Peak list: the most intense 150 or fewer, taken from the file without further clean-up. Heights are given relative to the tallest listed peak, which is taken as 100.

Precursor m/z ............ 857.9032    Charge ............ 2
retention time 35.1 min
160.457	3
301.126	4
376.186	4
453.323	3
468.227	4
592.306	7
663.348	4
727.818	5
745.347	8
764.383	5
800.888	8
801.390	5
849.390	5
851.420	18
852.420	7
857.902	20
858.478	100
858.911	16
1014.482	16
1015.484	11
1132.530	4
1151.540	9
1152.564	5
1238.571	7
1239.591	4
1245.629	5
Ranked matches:
#1 FLDTSHYSTAGSSSVR (prob. 0.99)
PTMs: none | Theoretical neutral mass: 1713.7958 Da | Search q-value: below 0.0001 | Protein match: Exocyst complex component 4 (EXOC4, Q96A65) | Observed mass: 1713.792 Da | Order taken from the database: F1-L2, G11-R16
Interpreted peaks: 301.126 int HY, 376.186 b3, 592.306 y6, 663.348 y7, 727.818 y14^2, 764.383 y8, 849.390 precursor-17^2, 851.420 y9, 852.420 y9 M+1, 857.902 precursor^2, 1014.482 y10, 1015.484 y10 M+1, 1151.540 y11, 1238.571 y12

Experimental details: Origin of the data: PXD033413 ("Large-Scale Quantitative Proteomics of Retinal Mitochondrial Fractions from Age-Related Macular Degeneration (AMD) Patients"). The sample comes from Homo sapiens. Recorded for this sample: material: retinal pigment epithelium, organelle-enriched fraction; clinical group: early AMD (Minnesota Grading System stage 2). Proteolysis was carried out with trypsin. Spectra were acquired on Orbitrap Fusion Lumos.